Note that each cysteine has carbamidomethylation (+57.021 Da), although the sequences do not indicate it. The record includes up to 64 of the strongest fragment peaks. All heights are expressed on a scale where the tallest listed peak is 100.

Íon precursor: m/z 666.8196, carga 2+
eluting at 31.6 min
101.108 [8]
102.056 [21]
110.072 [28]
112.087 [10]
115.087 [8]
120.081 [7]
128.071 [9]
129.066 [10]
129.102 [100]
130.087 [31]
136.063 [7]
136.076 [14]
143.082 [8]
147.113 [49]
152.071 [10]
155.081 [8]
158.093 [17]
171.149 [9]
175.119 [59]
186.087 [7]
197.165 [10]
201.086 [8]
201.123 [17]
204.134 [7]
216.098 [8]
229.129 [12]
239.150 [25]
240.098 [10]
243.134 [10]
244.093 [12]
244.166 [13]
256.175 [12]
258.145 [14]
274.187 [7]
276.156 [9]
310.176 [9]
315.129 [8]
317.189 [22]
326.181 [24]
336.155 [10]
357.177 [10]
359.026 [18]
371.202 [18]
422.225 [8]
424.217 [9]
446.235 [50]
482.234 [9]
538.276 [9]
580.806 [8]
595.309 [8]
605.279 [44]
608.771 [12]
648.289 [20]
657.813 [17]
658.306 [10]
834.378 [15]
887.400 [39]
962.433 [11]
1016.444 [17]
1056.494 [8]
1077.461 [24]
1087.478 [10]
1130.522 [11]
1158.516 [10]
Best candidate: VRDQWSDEAAR
Probability: 0.99
Alternative assignments: none
Modifications: none
Elemental formula: C55H85N19O20
Calculated monoisotopic mass: 1331.6218 Da
Share of listed intensity explained: 43%
Cleavages seen: 8 of 10
Protein's organism: Caenorhabditis elegans
Order not fixed by the main ion series: V1-R2, S6-D7
Assigned peaks: immonium E (102.056), immonium R-NH3 (112.087), y1-NH3 (158.093), y1 (175.119), y2-NH3 (229.129), b2-NH3 (239.150), b2 (256.175), y3 (317.189), b3 (371.202), y4 (446.235), b4-NH3 (482.234), y10-NH3++ (608.771), y6 (648.289), precursor-H2O++ (657.813), precursor-NH3++ (658.306), y7 (834.378), b7 (887.400), y8 (962.433), b8 (1016.444), y9 (1077.461), b9 (1087.478), a10 (1130.522), b10 (1158.516)

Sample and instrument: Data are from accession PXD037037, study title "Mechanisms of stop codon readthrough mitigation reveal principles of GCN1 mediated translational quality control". Organisms in this study: Caenorhabditis elegans and Homo sapiens. Enzyme used for proteolysis: trypsin. Fragmentation by HCD; spectra measured on Q Exactive HF.